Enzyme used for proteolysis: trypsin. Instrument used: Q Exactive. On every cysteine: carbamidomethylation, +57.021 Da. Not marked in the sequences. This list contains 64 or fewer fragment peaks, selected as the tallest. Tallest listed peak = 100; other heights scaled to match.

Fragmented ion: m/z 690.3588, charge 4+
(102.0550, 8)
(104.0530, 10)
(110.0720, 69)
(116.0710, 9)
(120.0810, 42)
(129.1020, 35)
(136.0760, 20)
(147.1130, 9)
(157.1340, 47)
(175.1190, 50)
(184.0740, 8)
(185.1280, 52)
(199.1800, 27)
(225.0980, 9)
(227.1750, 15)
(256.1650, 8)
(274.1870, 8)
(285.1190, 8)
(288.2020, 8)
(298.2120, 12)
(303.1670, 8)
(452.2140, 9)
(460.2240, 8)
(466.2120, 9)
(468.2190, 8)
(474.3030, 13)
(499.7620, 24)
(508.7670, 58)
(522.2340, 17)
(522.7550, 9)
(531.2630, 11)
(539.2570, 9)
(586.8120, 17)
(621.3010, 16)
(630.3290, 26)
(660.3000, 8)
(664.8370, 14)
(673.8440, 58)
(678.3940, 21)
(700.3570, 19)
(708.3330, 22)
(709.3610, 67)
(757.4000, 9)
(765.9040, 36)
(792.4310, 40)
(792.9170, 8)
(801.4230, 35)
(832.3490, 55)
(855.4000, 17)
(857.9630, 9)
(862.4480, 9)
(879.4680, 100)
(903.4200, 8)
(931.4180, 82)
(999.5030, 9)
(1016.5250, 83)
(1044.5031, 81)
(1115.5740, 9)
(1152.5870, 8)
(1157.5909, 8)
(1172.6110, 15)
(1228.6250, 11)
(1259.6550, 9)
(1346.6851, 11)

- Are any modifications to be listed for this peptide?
  No, none to report.

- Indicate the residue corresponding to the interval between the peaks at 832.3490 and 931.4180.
  The gap equals 99.0690 and corresponds to valine (V), which has a residue mass of 99.0684.

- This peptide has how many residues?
  The peptide is 27 residues long.

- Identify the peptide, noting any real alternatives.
  - KEAMAEGDVLIALASSGVHSNGFSLVR 99%

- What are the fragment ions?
  imm. E 102.06, imm. M 104.05, imm. H 110.07, imm. F 120.08, internal IA-CO 157.13, y1 175.12, internal IA 185.13, internal LI-CO 199.18, internal HS 225.10, internal LI 227.18, internal ALA 256.17, y2 274.19, internal LIA 298.21, b4 460.22, b9^2 466.21, y4 474.30, y9-H2O^2 499.76, y9^2 508.77, b10^2 522.76, b5 531.26, y11^2 586.81, y12^2 630.33, b6 660.30, y13-H2O^2 664.84, y13^2 673.84, y6 678.39, y14-H2O^2 700.36, y14^2 709.36, y15^2 765.90, y7 792.43, y16-NH3^2 792.92, y16^2 801.42, b8 832.35, y17^2 857.96, y8-NH3 862.45, y8 879.47, a9 903.42, b9 931.42, y9-NH3 999.50, y9 1016.53, b10 1044.50, b11 1157.59, y11 1172.61, b12 1228.63, y12 1259.66, y13 1346.69

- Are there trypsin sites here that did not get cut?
  1 missed, following K1.